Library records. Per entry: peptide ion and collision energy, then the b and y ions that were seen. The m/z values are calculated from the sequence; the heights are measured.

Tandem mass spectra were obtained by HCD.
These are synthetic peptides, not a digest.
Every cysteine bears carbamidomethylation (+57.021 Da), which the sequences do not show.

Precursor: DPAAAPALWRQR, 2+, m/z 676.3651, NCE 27
1. m/z: 426.1983 I: 2 assignment: b5
2. m/z: 570.3253 I: 1 assignment: y10++
3. m/z: 618.8516 I: 100 assignment: y11++
4. m/z: 926.5319 I: 1 assignment: y7

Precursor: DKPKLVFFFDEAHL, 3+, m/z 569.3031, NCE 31
1. m/z: 132.1019 I: 86 assignment: y1
2. m/z: 244.1292 I: 36 assignment: b2
3. m/z: 269.1608 I: 60 assignment: y2
4. m/z: 340.1979 I: 27 assignment: y3
5. m/z: 341.2183 I: 9 assignment: b6++
6. m/z: 366.1716 I: 18 assignment: y6++
7. m/z: 414.7525 I: 10 assignment: b7++
8. m/z: 439.7058 I: 11 assignment: y7++
9. m/z: 469.2405 I: 17 assignment: y4
10. m/z: 488.2867 I: 9 assignment: b8++
11. m/z: 582.3610 I: 9 assignment: b5
12. m/z: 584.2675 I: 71 assignment: y5
13. m/z: 619.3344 I: 4 assignment: b10++
14. m/z: 681.4294 I: 22 assignment: b6
15. m/z: 683.8557 I: 9 assignment: b11++
16. m/z: 731.3359 I: 100 assignment: y6
17. m/z: 731.8901 I: 47 assignment: y12++
18. m/z: 828.4978 I: 31 assignment: b7
19. m/z: 878.4043 I: 49 assignment: y7
20. m/z: 975.5662 I: 14 assignment: b8
21. m/z: 1025.4727 I: 21 assignment: y8
22. m/z: 1124.5411 I: 7 assignment: y9
23. m/z: 1237.6252 I: 9 assignment: y10

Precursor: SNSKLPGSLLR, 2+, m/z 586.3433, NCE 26
1. m/z: 175.1190 I: 4 assignment: y1
2. m/z: 202.0822 I: 7 assignment: b2
3. m/z: 289.1143 I: 5 assignment: b3
4. m/z: 417.2092 I: 10 assignment: b4
5. m/z: 442.2898 I: 5 assignment: y8++
6. m/z: 485.8058 I: 11 assignment: y9++
7. m/z: 530.2933 I: 34 assignment: b5
8. m/z: 542.8273 I: 2 assignment: y10++
9. m/z: 545.3406 I: 3 assignment: y5
10. m/z: 642.3933 I: 100 assignment: y6
11. m/z: 755.4774 I: 32 assignment: y7
12. m/z: 883.5724 I: 5 assignment: y8
13. m/z: 970.6044 I: 6 assignment: y9
14. m/z: 997.5677 I: 2 assignment: b10

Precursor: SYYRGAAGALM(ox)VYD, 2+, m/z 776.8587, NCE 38
1. m/z: 134.0448 I: 2 assignment: y1
2. m/z: 251.1026 I: 4 assignment: b2
3. m/z: 297.1081 I: 36 assignment: y2
4. m/z: 413.6957 I: 4 assignment: b8++
5. m/z: 449.2143 I: 16 assignment: b9++
6. m/z: 505.7563 I: 5 assignment: b10++
7. m/z: 570.2671 I: 10 assignment: b4
8. m/z: 579.2740 I: 2 assignment: b11++
9. m/z: 627.2885 I: 3 assignment: b5
10. m/z: 698.3256 I: 8 assignment: b6
11. m/z: 769.3628 I: 10 assignment: b7
12. m/z: 826.3842 I: 20 assignment: b8
13. m/z: 897.4213 I: 100 assignment: b9
14. m/z: 1010.5054 I: 74 assignment: b10
15. m/z: 1157.5408 I: 26 assignment: b11
16. m/z: 1256.6093 I: 4 assignment: b12

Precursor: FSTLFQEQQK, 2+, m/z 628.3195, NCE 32
1. m/z: 147.1128 I: 19 assignment: y1
2. m/z: 235.1077 I: 17 assignment: b2
3. m/z: 275.1714 I: 12 assignment: y2
4. m/z: 336.1554 I: 5 assignment: b3
5. m/z: 403.2299 I: 17 assignment: y3
6. m/z: 532.2725 I: 23 assignment: y4
7. m/z: 596.3079 I: 18 assignment: b5
8. m/z: 660.3311 I: 25 assignment: y5
9. m/z: 807.3995 I: 100 assignment: y6
10. m/z: 920.4836 I: 35 assignment: y7
11. m/z: 1021.5313 I: 29 assignment: y8
12. m/z: 1108.5634 I: 25 assignment: y9

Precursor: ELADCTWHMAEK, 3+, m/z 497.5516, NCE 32
1. m/z: 147.1128 I: 64 assignment: y1
2. m/z: 243.1339 I: 13 assignment: b2
3. m/z: 276.1554 I: 21 assignment: y2
4. m/z: 308.1496 I: 9 assignment: y5++
5. m/z: 347.1925 I: 38 assignment: y3
6. m/z: 401.1892 I: 13 assignment: y6++
7. m/z: 451.7131 I: 21 assignment: y7++
8. m/z: 478.2330 I: 59 assignment: y4
9. m/z: 531.7284 I: 100 assignment: y8++
10. m/z: 572.7311 I: 1 assignment: b9++
11. m/z: 589.2419 I: 93 assignment: y9++
12. m/z: 615.2919 I: 73 assignment: y5
13. m/z: 624.7604 I: 80 assignment: y10++
14. m/z: 681.3025 I: 3 assignment: y11++
15. m/z: 801.3712 I: 51 assignment: y6
16. m/z: 902.4189 I: 37 assignment: y7
17. m/z: 1062.4496 I: 9 assignment: y8
18. m/z: 1177.4764 I: 3 assignment: y9

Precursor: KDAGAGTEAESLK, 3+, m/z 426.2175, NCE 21
1. m/z: 147.1128 I: 12 assignment: y1
2. m/z: 274.1579 I: 12 assignment: y5++
3. m/z: 301.1506 I: 12 assignment: b7++
4. m/z: 347.2289 I: 20 assignment: y3
5. m/z: 365.6719 I: 4 assignment: b8++
6. m/z: 372.1878 I: 8 assignment: b4
7. m/z: 389.2031 I: 12 assignment: y7++
8. m/z: 443.2249 I: 20 assignment: b5
9. m/z: 476.2715 I: 32 assignment: y4
10. m/z: 500.2463 I: 40 assignment: b6
11. m/z: 547.3086 I: 100 assignment: y5
12. m/z: 565.7698 I: 8 assignment: b12++
13. m/z: 601.2940 I: 24 assignment: b7
14. m/z: 676.3512 I: 64 assignment: y6
15. m/z: 730.3366 I: 16 assignment: b8
16. m/z: 777.3989 I: 4 assignment: y7

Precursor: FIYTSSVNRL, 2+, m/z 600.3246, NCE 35
1. m/z: 261.1598 I: 22 assignment: b2
2. m/z: 288.2030 I: 1 assignment: y2
3. m/z: 402.2459 I: 6 assignment: y3
4. m/z: 424.2231 I: 1 assignment: b3
5. m/z: 501.3144 I: 6 assignment: y4
6. m/z: 588.3464 I: 14 assignment: y5
7. m/z: 675.3784 I: 39 assignment: y6
8. m/z: 776.4261 I: 48 assignment: y7
9. m/z: 939.4894 I: 100 assignment: y8
10. m/z: 1052.5735 I: 6 assignment: y9

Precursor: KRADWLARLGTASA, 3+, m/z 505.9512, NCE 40
1. m/z: 177.0870 I: 100 assignment: y2
2. m/z: 236.1373 I: 4 assignment: b4++
3. m/z: 285.2033 I: 12 assignment: b2
4. m/z: 329.1770 I: 5 assignment: b5++
5. m/z: 356.2405 I: 3 assignment: b3
6. m/z: 385.7190 I: 4 assignment: b6++
7. m/z: 471.2674 I: 68 assignment: b4
8. m/z: 499.2881 I: 22 assignment: b8++
9. m/z: 555.8302 I: 3 assignment: b9++
10. m/z: 584.3409 I: 22 assignment: b10++
11. m/z: 634.8647 I: 79 assignment: b11++
12. m/z: 670.3833 I: 39 assignment: b12++
13. m/z: 675.3784 I: 6 assignment: y7
14. m/z: 713.8993 I: 8 assignment: b13++
15. m/z: 746.4155 I: 24 assignment: y8
16. m/z: 859.4996 I: 7 assignment: y9

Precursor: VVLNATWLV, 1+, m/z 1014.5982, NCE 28
1. m/z: 199.1441 I: 47 assignment: b2
2. m/z: 231.1703 I: 6 assignment: y2
3. m/z: 312.2282 I: 21 assignment: b3
4. m/z: 417.2496 I: 17 assignment: y3
5. m/z: 426.2711 I: 40 assignment: b4
6. m/z: 497.3082 I: 100 assignment: b5
7. m/z: 518.2973 I: 11 assignment: y4
8. m/z: 598.3559 I: 81 assignment: b6
9. m/z: 703.3774 I: 8 assignment: y6
10. m/z: 784.4352 I: 96 assignment: b7
11. m/z: 816.4614 I: 8 assignment: y7
12. m/z: 897.5193 I: 47 assignment: b8

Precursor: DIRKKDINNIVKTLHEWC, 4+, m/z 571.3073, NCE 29
1. m/z: 179.0485 I: 100 assignment: y1
2. m/z: 229.1183 I: 7 assignment: b2
3. m/z: 321.2083 I: 16 assignment: b5++
4. m/z: 365.1278 I: 25 assignment: y2
5. m/z: 366.5403 I: 2 assignment: b9+++
6. m/z: 378.7218 I: 10 assignment: b6++
7. m/z: 385.2194 I: 2 assignment: b3
8. m/z: 404.2349 I: 2 assignment: b10+++
9. m/z: 423.1842 I: 4 assignment: y6++
10. m/z: 435.2638 I: 6 assignment: b7++
11. m/z: 487.2317 I: 5 assignment: y7++
12. m/z: 492.2853 I: 7 assignment: b8++
13. m/z: 494.1704 I: 3 assignment: y3
14. m/z: 513.3143 I: 4 assignment: b4
15. m/z: 513.6386 I: 4 assignment: b13+++
16. m/z: 536.7659 I: 3 assignment: y8++
17. m/z: 549.3067 I: 45 assignment: b9++
18. m/z: 551.3333 I: 2 assignment: b14+++
19. m/z: 590.6383 I: 2 assignment: y14+++
20. m/z: 593.3079 I: 1 assignment: y9++
21. m/z: 597.0196 I: 34 assignment: b15+++
22. m/z: 605.8488 I: 56 assignment: b10++
23. m/z: 631.2293 I: 6 assignment: y4
24. m/z: 640.0338 I: 73 assignment: b16+++
25. m/z: 641.4093 I: 4 assignment: b5
26. m/z: 655.3830 I: 30 assignment: b11++
27. m/z: 685.3703 I: 2 assignment: y16+++
28. m/z: 702.0602 I: 52 assignment: b17+++
29. m/z: 707.3508 I: 4 assignment: y11++
30. m/z: 719.4304 I: 3 assignment: b12++
31. m/z: 744.3134 I: 2 assignment: y5
32. m/z: 756.4363 I: 3 assignment: b6
33. m/z: 763.8928 I: 3 assignment: y12++
34. m/z: 821.4063 I: 3 assignment: y13++
35. m/z: 845.3610 I: 8 assignment: y6
36. m/z: 959.5471 I: 5 assignment: b16++
37. m/z: 973.4560 I: 12 assignment: y7
38. m/z: 1072.5244 I: 3 assignment: y8

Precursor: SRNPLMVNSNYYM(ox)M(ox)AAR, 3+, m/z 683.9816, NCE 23
1. m/z: 175.1190 I: 20 assignment: y1
2. m/z: 244.1404 I: 3 assignment: b2
3. m/z: 246.1561 I: 13 assignment: y2
4. m/z: 284.6637 I: 10 assignment: b5++
5. m/z: 306.1356 I: 4 assignment: y5++
6. m/z: 317.1932 I: 13 assignment: y3
7. m/z: 350.1840 I: 20 assignment: b6++
8. m/z: 358.1833 I: 13 assignment: b3
9. m/z: 387.6673 I: 24 assignment: y6++
10. m/z: 399.7182 I: 30 assignment: b7++
11. m/z: 456.7396 I: 24 assignment: b8++
12. m/z: 464.2286 I: 18 assignment: y4
13. m/z: 469.1989 I: 27 assignment: y7++
14. m/z: 500.2556 I: 24 assignment: b9++
15. m/z: 526.2204 I: 14 assignment: y8++
16. m/z: 557.2771 I: 11 assignment: b10++
17. m/z: 568.3202 I: 39 assignment: b5
18. m/z: 569.7365 I: 23 assignment: y9++
19. m/z: 611.2640 I: 63 assignment: y5
20. m/z: 626.7579 I: 18 assignment: y10++
21. m/z: 638.8088 I: 63 assignment: b11++
22. m/z: 676.2921 I: 10 assignment: y11++
23. m/z: 699.3607 I: 90 assignment: b6
24. m/z: 720.3405 I: 13 assignment: b12++
25. m/z: 774.3273 I: 100 assignment: y6
26. m/z: 798.4291 I: 66 assignment: b7
27. m/z: 846.8807 I: 3 assignment: y14++
28. m/z: 902.8944 I: 18 assignment: b15++
29. m/z: 903.9022 I: 4 assignment: y15++
30. m/z: 912.4720 I: 34 assignment: b8
31. m/z: 937.3906 I: 48 assignment: y7
32. m/z: 999.5040 I: 17 assignment: b9
33. m/z: 1051.4336 I: 31 assignment: y8
34. m/z: 1113.5470 I: 24 assignment: b10
35. m/z: 1138.4656 I: 24 assignment: y9
36. m/z: 1252.5085 I: 28 assignment: y10
37. m/z: 1351.5769 I: 3 assignment: y11